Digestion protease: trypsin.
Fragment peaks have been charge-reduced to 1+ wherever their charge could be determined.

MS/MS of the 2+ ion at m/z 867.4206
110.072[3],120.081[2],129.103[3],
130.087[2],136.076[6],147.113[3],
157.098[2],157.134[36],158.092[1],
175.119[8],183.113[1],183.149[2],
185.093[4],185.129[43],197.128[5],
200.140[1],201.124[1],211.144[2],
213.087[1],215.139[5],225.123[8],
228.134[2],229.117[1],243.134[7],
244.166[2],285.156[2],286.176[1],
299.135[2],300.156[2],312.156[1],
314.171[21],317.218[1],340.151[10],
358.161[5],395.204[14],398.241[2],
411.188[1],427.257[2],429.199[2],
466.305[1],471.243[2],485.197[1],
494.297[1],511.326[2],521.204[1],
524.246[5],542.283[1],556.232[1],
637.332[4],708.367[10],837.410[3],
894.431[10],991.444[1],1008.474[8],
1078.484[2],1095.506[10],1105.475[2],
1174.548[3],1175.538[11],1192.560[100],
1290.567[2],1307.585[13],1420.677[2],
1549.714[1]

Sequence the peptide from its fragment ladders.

The neutral mass of the precursor (m/z 867.4206, 2+) is 1732.827 Da.

The y series is read from the C-terminus and starts from water plus a proton (19.018):
y1 175.119: +156.101 = R
y3 395.204: +220.085 = maybe G + Y; order not shown
y4 524.246: +129.042 = E
y5 637.332: +113.086 = L/I
y6 708.367: +71.035 = A
y7 837.410: +129.043 = E
y8 894.431: +57.021 = G
y9 1008.474: +114.043 = N
y10 1095.506: +87.032 = S
y11 1192.560: +97.054 = P
y12 1307.585: +115.025 = D
y13 1420.677: +113.092 = L/I
y14 1549.714: +129.037 = E
The last y ion falls 184.12 short of MH+, which corresponds to maybe A + L/I; order not shown

Starting from a proton (1.007), the b series reads from the N-terminus:
b2 185.129: +184.122 = maybe A + L/I; order not shown
b3 314.171: +129.042 = E
b4 427.257: +113.086 = L/I
b5 542.283: +115.026 = D

Together the steps give {184.122}ELDPSNGEALE{220.085}R, with each open stretch written as its mass. I and L are not distinguished.

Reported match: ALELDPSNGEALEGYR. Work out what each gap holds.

The gap of 184.122 is AL, calculated 184.121.
The gap of 220.085 is GY, calculated 220.085.
The whole peptide comes to 1732.827 Da, against 1732.827 measured.

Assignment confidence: 0.99
Ion assignments:
  175.119 y1
  395.204 y3
  524.246 y4
  637.332 y5
  708.367 y6
  837.410 y7
  894.431 y8
  1008.474 y9
  1095.506 y10
  1192.560 y11
  1307.585 y12
  1420.677 y13
  1549.714 y14
  185.129 b2
  314.171 b3
  427.257 b4
  542.283 b5
  158.092 y1-NH3
  991.444 y9-NH3
  1078.484 y10-NH3
  1174.548 y11-H2O
  1175.538 y11-NH3
  1290.567 y12-NH3
  157.134 a2
  286.176 a3
  157.098 int(PS-CO)
  185.093 int(PS)
  201.124 int(LD-CO)
  213.087 int(DP)
  215.139 int(LE-CO)
  225.123 int(LE-H2O)
  229.117 int(LD)
  243.134 int(LE)
  299.135 int(PSN)
  300.156 int(LEG)
  340.151 int(ELD-H2O)
  358.161 int(ELD)
  471.243 int(LELD)
  485.197 int(PSNGE)
  556.232 int(PSNGEA)
  136.076 Imm-Y